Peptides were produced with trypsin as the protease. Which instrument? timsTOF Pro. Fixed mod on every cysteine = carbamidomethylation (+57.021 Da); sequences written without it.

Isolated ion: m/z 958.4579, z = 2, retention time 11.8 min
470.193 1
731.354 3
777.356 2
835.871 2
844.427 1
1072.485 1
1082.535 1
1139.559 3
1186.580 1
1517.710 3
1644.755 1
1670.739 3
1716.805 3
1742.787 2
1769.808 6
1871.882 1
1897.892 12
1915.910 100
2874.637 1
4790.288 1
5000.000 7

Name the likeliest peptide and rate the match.
AQAQNTYGHTISTCHVK
Match probability: 0.99
Runners-up: -

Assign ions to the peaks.
mz,ion
731.354,y6+
777.356,b7+
835.871,b15++
844.427,y7+
1072.485,b10+
1082.535,y9+
1139.559,y10+
1517.710,y13+
1670.739,b15+
1716.805,y15+
1769.808,b16+
1915.910,p+

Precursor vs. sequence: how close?
The error is +0.3 ppm, given a calculated m/z of 958.4576.

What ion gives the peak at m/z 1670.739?
The peak at m/z 1670.739 is assigned to b15+, which represents the first 15 residues (AQAQNTYGHTISTCH), charge 1+.